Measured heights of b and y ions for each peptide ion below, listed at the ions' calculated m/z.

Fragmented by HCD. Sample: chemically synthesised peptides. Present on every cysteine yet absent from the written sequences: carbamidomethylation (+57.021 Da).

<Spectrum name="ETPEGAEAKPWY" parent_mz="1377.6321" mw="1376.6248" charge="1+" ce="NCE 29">
<mz>231.10 328.15 368.16 465.21 514.21 585.25 593.31 664.35 714.29 785.33 793.39 864.43 913.43 921.45 1010.48 1050.49 1147.54 1196.56 1248.59</mz>
<intensity>3 4 7 61 10 42 78 37 60 100 14 4 49 15 18 2 37 17 5</intensity>
<assignment>"b2" "b3" "y2" "y3" "b5" "b6" "y4" "y5" "b7" "b8" "y6" "y7" "b9" "y8" "b10" "y9" "y10" "b11" "y11"</assignment>
</Spectrum>

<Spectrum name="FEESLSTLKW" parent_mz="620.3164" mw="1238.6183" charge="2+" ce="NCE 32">
<mz>205.10 277.12 333.19 406.16 446.28 493.19 547.32 606.28 634.36 693.31 747.44 794.36 834.47 963.51 1092.56</mz>
<intensity>17 100 60 17 13 9 11 3 37 1 17 1 34 64 19</intensity>
<assignment>"y1" "b2" "y2" "b3" "y3" "b4" "y4" "b5" "y5" "b6" "y6" "b7" "y7" "y8" "y9"</assignment>
</Spectrum>

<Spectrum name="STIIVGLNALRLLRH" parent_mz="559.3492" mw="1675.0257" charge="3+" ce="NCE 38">
<mz>156.08 189.09 302.17 312.18 347.73 404.27 415.26 425.26 439.79 496.81 538.35 553.35 581.86 631.40 687.94 744.48 795.00 807.53</mz>
<intensity>12 20 18 2 1 1 7 1 1 3 3 5 62 100 70 22 1 1</intensity>
<assignment>"y1" "b2" "b3" "y2" "y5²⁺" "y6²⁺" "b4" "y3" "y7²⁺" "y8²⁺" "y4" "y9²⁺" "y10²⁺" "y11²⁺" "y12²⁺" "y13²⁺" "y14²⁺" "y6"</assignment>
</Spectrum>

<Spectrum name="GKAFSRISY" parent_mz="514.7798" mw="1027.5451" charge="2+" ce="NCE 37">
<mz>182.08 186.12 257.16 269.11 324.18 380.73 382.20 404.23 424.24 486.27 491.26 538.30 625.33 647.36 760.45 772.40 843.44 847.48</mz>
<intensity>5 22 8 4 1 1 1 1 1 1 1 3 20 3 1 45 100 1</intensity>
<assignment>"y1" "b2" "b3" "y2" "b6²⁺" "b7²⁺" "y3" "b4" "b8²⁺" "y8²⁺" "b5" "y4" "y5" "b6" "b7" "y6" "y7" "b8"</assignment>
</Spectrum>

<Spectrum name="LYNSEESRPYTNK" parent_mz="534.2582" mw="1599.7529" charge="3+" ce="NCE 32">
<mz>147.11 261.16 277.15 311.66 362.20 389.71 391.20 433.23 478.23 490.23 497.75 525.27 562.27 605.79 622.32 662.81 727.83 744.34 778.42 865.45 979.45 994.50 1123.54 1210.57 1324.61</mz>
<intensity>8 9 15 1 5 1 1 5 1 1 5 1 9 35 10 100 1 44 2 9 1 9 7 6 1</intensity>
<assignment>"y1" "y2" "b2" "y5²⁺" "y3" "y6²⁺" "b3" "y7²⁺" "b4" "b8²⁺" "y8²⁺" "y4" "y9²⁺" "y10²⁺" "y5" "y11²⁺" "b12²⁺" "y12²⁺" "y6" "y7" "b8" "y8" "y9" "y10" "y11"</assignment>
</Spectrum>

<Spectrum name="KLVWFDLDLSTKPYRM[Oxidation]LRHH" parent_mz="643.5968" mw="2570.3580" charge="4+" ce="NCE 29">
<mz>156.08 242.19 341.25 481.25 518.95 527.33 557.29 563.29 594.99 609.33 621.68 627.34 633.33 677.86 682.35 721.38 744.38 777.40 777.92 789.43 835.43 891.98 949.49 1017.54 1023.02</mz>
<intensity>100 6 8 9 12 4 4 12 4 9 3 6 5 6 6 22 12 9 6 8 13 6 9 10 8</intensity>
<assignment>"y1" "b2" "b3" "y11³⁺" "y12³⁺" "b4" "y13³⁺" "y8²⁺" "y14³⁺" "b10²⁺" "b15³⁺" "y9²⁺" "y15³⁺" "y10²⁺" "y16³⁺" "y11²⁺" "y17³⁺" "y18³⁺" "y12²⁺" "b6" "y13²⁺" "y14²⁺" "y15²⁺" "b8" "y16²⁺"</assignment>
</Spectrum>